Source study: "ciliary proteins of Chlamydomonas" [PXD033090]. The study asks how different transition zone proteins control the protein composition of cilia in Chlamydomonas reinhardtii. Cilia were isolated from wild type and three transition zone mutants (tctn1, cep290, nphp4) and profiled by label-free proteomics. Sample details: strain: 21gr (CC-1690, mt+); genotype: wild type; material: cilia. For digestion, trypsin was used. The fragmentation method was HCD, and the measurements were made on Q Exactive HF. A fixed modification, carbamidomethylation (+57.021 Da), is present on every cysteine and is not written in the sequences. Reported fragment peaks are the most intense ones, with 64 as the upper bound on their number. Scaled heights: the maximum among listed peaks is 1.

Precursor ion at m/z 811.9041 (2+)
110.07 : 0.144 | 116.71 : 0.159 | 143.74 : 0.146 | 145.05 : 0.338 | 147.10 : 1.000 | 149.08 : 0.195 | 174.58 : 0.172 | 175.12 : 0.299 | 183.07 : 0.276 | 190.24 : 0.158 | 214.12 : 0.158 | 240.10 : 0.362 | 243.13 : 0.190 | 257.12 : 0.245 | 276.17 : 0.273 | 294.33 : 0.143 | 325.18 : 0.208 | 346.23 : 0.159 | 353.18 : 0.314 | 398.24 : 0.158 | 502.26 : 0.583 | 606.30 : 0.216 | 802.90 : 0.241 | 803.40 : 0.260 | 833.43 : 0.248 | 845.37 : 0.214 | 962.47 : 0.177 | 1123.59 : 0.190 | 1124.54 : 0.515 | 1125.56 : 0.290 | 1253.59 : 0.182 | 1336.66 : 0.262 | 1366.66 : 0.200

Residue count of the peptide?
Peptide length = 14 residues.

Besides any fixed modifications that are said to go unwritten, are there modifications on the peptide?
No, there is none to report.

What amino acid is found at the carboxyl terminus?
Residue: arginine (R).

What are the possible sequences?
QQLEYQQVMAGATR
Estimated confidence: 99%

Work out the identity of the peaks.
y1: 175.12
b2-NH3: 240.10
b2: 257.12
y2: 276.17
y7++: 353.18
y6: 606.30
precursor-H2O++: 802.90
precursor-NH3++: 803.40
y8: 833.43
y10: 1124.54
y11: 1253.59
y12: 1366.66

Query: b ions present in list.
b2.

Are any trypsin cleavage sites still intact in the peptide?
It has none.

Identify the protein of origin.
Uncharacterized protein (CHLRE_01g025600v5, A0A2K3E6D0), residues 199 to 212.